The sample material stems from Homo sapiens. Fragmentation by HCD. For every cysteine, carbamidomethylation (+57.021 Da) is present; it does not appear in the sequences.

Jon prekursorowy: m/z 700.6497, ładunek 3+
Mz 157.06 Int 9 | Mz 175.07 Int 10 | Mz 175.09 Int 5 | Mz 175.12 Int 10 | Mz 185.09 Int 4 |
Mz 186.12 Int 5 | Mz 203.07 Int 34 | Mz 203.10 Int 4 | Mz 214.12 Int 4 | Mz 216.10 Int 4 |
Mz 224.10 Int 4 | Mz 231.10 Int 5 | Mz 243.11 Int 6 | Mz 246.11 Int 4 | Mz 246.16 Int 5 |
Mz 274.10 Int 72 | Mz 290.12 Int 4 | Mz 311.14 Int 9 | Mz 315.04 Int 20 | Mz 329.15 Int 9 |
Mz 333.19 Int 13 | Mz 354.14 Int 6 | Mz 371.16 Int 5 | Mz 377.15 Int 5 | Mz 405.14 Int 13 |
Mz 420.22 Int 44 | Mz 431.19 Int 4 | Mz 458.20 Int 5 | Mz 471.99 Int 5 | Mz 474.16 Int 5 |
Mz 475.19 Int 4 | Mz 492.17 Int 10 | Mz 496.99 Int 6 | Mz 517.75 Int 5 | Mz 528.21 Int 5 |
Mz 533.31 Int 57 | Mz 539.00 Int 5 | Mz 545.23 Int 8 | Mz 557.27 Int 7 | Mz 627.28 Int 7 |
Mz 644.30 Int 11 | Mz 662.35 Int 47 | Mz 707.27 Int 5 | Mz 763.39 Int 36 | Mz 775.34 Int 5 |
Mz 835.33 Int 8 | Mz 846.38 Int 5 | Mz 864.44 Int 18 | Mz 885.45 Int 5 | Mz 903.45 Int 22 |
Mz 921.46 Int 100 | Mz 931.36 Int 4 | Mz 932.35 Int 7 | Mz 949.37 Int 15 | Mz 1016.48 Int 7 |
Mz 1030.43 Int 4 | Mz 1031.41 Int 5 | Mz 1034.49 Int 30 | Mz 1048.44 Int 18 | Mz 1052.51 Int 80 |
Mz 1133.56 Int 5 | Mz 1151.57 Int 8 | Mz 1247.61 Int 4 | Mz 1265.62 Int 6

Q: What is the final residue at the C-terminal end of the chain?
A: Arginine, symbol R.

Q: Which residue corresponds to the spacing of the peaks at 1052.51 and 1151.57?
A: The spacing of 99.06 matches valine (V), whose residue mass is 99.07.

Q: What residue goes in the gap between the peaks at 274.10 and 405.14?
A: Gap of 131.04 observed, consistent with residue mass 131.04 for methionine (M).

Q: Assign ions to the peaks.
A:
m/z 175.07: a2+
m/z 175.12: y1+
m/z 185.09: internal-TT-H2O
m/z 186.12: internal-NV-CO
m/z 203.07: b2+
m/z 203.10: internal-TT
m/z 214.12: internal-NV
m/z 216.10: internal-SQ
m/z 231.10: internal-TE
m/z 243.11: internal-QN
m/z 246.11: a3+
m/z 246.16: y2+
m/z 274.10: b3+
m/z 333.19: y3+
m/z 377.15: a4+
m/z 405.14: b4+
m/z 420.22: y4+
m/z 431.19: internal-SSQQ
m/z 458.20: internal-SQQN
m/z 474.16: b5-H2O+
m/z 492.17: b5+
m/z 517.75: y10-H2O++
m/z 533.31: y5+
m/z 662.35: y6+
m/z 707.27: b7+
m/z 763.39: y7+
m/z 835.33: b8+
m/z 864.44: y8+
m/z 903.45: y9-H2O+
m/z 921.46: y9+
m/z 931.36: b9-H2O+
m/z 932.35: b9-NH3+
m/z 949.37: b9+
m/z 1030.43: b10-H2O+
m/z 1031.41: b10-NH3+
m/z 1034.49: y10-H2O+
m/z 1048.44: b10+
m/z 1052.51: y10+
m/z 1133.56: y11-H2O+
m/z 1151.57: y11+
m/z 1247.61: y12-H2O+
m/z 1265.62: y12+

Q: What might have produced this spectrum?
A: SDAMSSQQNVMGTTEISSAR 99%

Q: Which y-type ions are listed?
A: y1, y2, y3, y4, y5, y6, y7, y8, y9, y10, y11 and y12.